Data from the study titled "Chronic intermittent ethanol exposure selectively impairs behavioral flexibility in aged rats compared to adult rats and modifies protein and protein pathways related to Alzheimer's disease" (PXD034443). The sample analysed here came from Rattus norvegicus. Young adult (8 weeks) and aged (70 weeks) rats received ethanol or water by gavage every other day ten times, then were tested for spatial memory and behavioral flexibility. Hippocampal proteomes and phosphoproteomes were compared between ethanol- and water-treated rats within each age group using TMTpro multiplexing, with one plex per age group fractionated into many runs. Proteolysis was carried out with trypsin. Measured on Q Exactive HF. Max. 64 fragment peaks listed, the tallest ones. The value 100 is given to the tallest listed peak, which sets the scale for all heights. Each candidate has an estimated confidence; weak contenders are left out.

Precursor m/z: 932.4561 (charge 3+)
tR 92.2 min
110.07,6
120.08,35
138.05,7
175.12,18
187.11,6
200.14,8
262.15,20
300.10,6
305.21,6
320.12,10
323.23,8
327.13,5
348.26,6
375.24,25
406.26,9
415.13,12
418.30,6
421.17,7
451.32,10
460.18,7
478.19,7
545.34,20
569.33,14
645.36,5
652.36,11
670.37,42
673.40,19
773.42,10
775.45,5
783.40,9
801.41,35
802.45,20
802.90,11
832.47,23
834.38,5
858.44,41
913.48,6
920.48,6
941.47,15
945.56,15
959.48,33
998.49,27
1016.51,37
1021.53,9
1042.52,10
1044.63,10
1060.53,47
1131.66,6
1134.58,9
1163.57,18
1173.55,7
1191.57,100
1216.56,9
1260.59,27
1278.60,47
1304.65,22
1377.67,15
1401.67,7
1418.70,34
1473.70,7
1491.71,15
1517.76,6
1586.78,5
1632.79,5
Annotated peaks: 120.08 immonium F, 175.12 y1, 262.15 y2, 305.21 cleaved tag, 320.12 internal GFD, 375.24 y3, 406.26 b1, 421.17 internal TGFD, 545.34 y5, 569.33 b2, 652.36 b3-H2O, 670.37 b3, 673.40 y6, 773.42 a4, 783.40 b4-H2O, 801.41 b4, 802.45 y7, 858.44 b5, 913.48 y8-H2O, 941.47 b6-H2O, 959.48 b6, 998.49 b7-H2O, 1016.51 b7, 1042.52 y9-H2O, 1060.53 y9, 1163.57 b8, 1173.55 y10-H2O, 1191.57 y10, 1260.59 b9-H2O, 1278.60 b9, 1304.65 y11, 1377.67 b10, 1401.67 y12-NH3, 1418.70 y12, 1473.70 b11-H2O, 1491.71 b11, 1517.76 y13, 1586.78 b12-H2O, 1632.79 y14
Candidate: [+304.2071]-TYTMGTGFDVNIMEEEQGIISR [99%]
Calculated monoisotopic mass: 2794.3478 Da
Precursor mass error: -0.5 ppm
Share of listed intensity explained: 80%
Bonds covered: 19 of 21
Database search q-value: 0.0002
Neutral mass: 2794.346 Da